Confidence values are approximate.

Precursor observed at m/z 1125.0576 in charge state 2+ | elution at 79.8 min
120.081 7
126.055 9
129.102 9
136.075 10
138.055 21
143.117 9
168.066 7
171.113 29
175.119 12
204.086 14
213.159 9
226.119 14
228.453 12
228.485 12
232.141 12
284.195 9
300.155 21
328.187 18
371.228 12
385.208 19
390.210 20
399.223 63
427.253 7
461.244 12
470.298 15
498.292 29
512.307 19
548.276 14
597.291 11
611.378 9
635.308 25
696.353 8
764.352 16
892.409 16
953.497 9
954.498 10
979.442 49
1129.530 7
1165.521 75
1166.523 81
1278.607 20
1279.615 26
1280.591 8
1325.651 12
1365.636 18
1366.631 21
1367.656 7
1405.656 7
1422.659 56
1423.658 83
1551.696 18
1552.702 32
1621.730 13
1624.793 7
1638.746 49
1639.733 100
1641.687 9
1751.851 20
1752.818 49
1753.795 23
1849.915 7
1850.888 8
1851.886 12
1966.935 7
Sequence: VALDVLSEGSIWSQESSAGTGR
How sure: 0.99
Mods: none
Error: +1.6 ppm
Share of listed intensity explained: 67%
Bonds covered: 19 of 21
Order not fixed by the main ion series: V1-A2, G19-T20
Annotated peaks: 143.12: a2; 171.11: b2; 175.12: y1; 213.16: VL internal; 232.14: y2; 284.20: b3; 300.16: ALD internal; 328.19: LDV internal; 371.23: a4; 390.21: y4; 399.22: b4; 461.24: y5; 470.30: a5; 498.29: b5; 548.28: y6; 611.38: b6; 635.31: y7; 764.35: y8; 892.41: y9; 953.50: b10-H2O; 954.50: b10-H2O M+1; 979.44: y10; 1165.52: y11; 1166.52: y11 M+1; 1278.61: y12; 1279.62: y12 M+1; 1365.64: y13; 1366.63: y13 M+1; 1422.66: y14; 1423.66: y14 M+1; 1551.70: y15; 1552.70: y15 M+1; 1638.75: y16; 1850.89: y18; 1851.89: y18 M+1

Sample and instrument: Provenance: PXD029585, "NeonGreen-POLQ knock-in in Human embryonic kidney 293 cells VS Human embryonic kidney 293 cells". The sample derives from Homo sapiens. Experimental condition: strain: HEK-293T; material: nuclear extract; extract: mNeonGreen-Trap immunoprecipitation. Proteolytic enzyme: trypsin. MS instrument: Orbitrap Exploris 480 | fragmentation: HCD.